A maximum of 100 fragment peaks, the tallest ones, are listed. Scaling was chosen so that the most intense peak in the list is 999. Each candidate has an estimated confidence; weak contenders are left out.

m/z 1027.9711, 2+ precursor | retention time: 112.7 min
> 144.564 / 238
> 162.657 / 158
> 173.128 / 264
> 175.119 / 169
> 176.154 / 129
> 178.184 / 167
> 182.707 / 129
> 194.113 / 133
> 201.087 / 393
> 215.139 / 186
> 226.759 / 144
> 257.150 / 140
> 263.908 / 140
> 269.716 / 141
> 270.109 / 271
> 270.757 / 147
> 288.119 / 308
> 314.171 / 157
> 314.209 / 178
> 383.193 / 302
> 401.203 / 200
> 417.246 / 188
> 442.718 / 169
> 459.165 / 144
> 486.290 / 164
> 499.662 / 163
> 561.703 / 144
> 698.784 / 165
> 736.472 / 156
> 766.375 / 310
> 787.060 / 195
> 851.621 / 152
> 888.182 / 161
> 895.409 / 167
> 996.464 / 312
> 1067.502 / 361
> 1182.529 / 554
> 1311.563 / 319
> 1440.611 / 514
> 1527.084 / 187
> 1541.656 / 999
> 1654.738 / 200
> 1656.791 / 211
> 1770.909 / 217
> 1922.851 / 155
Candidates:
1. AESLLTEEDATEFSDELR (0.99)
PTMs: none | Molecular formula: C86H135N21O37 | Monoisotopic mass: 2053.9328 Da | Error: -2.5 ppm | Explained intensity: 57% | Precursor neutral mass: 2053.928 Da
Assigned peaks: y1 at 175.119, b2 at 201.087, internal LT at 215.139, b3-H2O at 270.109, b3 at 288.119, internal SLL at 314.209, b4-H2O at 383.193, b4 at 401.203, y3 at 417.246, y6 at 766.375, y7 at 895.409, y8 at 996.464, y9 at 1067.502, y10 at 1182.529, y11 at 1311.563, y12 at 1440.611, y13 at 1541.656, y14 at 1654.738

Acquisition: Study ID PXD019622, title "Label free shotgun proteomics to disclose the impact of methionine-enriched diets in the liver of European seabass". organism=Dicentrarchus labrax. Sample details: material: liver; time: 85 days of feeding. Digestion protease: trypsin. Instrument used: Q Exactive.